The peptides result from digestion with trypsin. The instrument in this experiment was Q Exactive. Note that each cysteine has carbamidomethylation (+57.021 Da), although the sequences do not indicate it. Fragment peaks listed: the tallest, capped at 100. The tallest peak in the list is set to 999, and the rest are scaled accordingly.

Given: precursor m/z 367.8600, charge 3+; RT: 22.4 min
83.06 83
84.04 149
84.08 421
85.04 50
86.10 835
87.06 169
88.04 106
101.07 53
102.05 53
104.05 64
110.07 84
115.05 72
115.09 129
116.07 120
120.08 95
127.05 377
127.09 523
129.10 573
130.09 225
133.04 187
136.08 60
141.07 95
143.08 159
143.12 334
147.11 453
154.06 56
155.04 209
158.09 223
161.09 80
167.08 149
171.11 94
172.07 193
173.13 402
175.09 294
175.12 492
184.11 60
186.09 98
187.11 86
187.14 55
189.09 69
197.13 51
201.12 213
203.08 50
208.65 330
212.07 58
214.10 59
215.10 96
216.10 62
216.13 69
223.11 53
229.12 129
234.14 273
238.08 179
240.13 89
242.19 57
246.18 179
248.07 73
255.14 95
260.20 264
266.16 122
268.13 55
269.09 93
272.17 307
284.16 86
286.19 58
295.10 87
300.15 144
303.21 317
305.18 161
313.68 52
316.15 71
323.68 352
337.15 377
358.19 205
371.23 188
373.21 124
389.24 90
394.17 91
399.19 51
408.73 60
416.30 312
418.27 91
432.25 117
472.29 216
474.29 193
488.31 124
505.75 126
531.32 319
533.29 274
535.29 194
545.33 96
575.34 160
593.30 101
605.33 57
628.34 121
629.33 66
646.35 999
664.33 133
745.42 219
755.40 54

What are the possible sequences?
GNNAVDDIKR
Est. probability: 99%

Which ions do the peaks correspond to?
84.08 immonium K-17; 86.10 immonium L/I; 87.06 immonium N; 88.04 immonium D; 154.06 b2-18; 155.04 b2-17; 158.09 y1-17; 172.07 b2; 175.12 y1; 208.65 y3^2; 266.16 y4^2; 269.09 b3-17; 286.19 y2-17; 303.21 y2; 323.68 y5^2; 373.21 y6^2; 408.73 y7^2; 416.30 y3; 531.32 y4; 628.34 y5-18; 629.33 y5-17; 646.35 y5; 745.42 y6

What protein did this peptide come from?
RDH12 (MEDL_23980, A0A8S3RUL3), residues 95 to 104.